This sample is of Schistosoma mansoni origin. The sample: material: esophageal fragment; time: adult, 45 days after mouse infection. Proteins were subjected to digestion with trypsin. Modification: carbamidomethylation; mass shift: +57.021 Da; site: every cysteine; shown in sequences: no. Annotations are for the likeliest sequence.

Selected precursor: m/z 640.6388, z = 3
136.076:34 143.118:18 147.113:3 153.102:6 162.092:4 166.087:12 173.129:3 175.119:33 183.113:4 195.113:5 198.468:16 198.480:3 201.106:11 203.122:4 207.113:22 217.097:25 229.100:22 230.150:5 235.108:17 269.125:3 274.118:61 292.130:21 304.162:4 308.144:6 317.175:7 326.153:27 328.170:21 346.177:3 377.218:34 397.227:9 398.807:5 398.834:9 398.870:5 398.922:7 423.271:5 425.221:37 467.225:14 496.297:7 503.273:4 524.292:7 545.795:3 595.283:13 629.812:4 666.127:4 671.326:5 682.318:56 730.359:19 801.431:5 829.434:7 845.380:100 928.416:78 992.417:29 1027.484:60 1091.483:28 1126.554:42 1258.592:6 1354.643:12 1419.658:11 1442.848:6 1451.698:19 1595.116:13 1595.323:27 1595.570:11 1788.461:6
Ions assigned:
y6 845.380
y7-CH4SO 928.416
b3-H2O 274.118
y8-CH4SO 1027.484
y5 682.318
y9-CH4SO 1126.554
internal PPMV 425.221
imm Y 136.076
y1 175.119
y7 992.417
y8 1091.483
internal PPM 326.153
b2-H2O 217.097
internal PM 229.100
a2 207.113
b3 292.130
internal PMV 328.170
y12-CH4SO 1451.698
b7 730.359
b2 235.108
y3 467.225
y4 595.283
y11-CH4SO 1354.643
internal PM-CO 201.106
b8 829.434
internal PPMVV 524.292
internal PP 195.113
a8 801.431
internal PPMVVM[Oxidation] 671.326
y2 304.162
internal VVM[Oxidation] 346.177
Top hit: FSGIPPMVVM[Oxidation]YSQYER, probability 99%
Mass error: -0.6 ppm
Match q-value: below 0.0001
Precursor neutral mass: 1918.895 Da
Residues the ladder does not order: F1-S2, I4-M7